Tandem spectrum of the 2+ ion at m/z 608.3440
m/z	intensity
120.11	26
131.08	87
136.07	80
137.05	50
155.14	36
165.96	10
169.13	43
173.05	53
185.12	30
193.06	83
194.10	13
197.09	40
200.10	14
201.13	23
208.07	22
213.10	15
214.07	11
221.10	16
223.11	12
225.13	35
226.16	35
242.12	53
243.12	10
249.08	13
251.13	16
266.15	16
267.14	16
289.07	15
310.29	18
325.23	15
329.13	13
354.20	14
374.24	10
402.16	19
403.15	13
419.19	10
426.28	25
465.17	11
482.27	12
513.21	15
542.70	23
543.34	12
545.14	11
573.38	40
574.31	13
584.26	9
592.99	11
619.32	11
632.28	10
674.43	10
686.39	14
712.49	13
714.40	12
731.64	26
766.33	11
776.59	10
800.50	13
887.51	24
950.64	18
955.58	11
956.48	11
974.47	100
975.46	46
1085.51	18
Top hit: LQSSNIFTVAK[Label:13C(6)15N(2)] - almost certain
PTMs: a heavy SILAC label on K11
Molecular formula: C48[13C]6H90N12[15N]2O17
Calculated monoisotopic mass: 1214.6750 Da
Precursor mass error: -1.3 ppm
Bond coverage: 9 of 10
From protein: AP-1 complex subunit beta-1 (AP1B1, Q10567)
Location: 877-887
Precursor neutral mass: 1214.673 Da
Residues the ladder does not order: L1-Q2
Fragment ions: 974.47 [y9], 242.12 [b2], 975.46 [y9 isotope], 573.38 [y5], 155.14 [y1], 226.16 [y2], 225.13 [b2-NH3], 120.11 [immonium F], 426.28 [y4], 887.51 [y8], 208.07 [y2-H2O], 325.23 [y3], 513.21 [b5-NH3], 686.39 [y6], 329.13 [b3], 574.31 [y5 isotope], 800.50 [y7]

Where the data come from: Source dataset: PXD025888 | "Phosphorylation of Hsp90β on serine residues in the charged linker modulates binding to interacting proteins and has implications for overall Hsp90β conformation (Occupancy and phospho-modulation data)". The sample was sourced from Homo sapiens. MS instrument: Orbitrap Fusion. The fragment scans are low resolution (about ±0.5 m/z).